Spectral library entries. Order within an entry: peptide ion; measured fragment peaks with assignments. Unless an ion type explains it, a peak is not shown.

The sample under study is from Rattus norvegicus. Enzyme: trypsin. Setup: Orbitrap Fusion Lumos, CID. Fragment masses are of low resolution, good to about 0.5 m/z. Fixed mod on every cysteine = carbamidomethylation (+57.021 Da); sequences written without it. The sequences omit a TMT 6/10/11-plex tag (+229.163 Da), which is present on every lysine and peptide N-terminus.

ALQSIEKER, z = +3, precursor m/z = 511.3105
175.13 12 y1
301.17 5 b1
331.34 18 y3++
414.31 6 b2
487.15 11 y6-H2O++ or y6-NH3++
495.77 6 y6++
505.42 32 precursor-H2O+++
542.30 11 b3
559.95 4 y7++
611.38 6 b4-H2O
615.00 20 b7++
616.45 13 y8++
629.40 14 b4
630.35 3 b4 M+1
644.45 5 y3-NH3
679.59 100 b8++
742.45 4 b5
790.51 3 y4
871.47 11 b6
872.52 3 b6 M+1
Chance of being right: 99%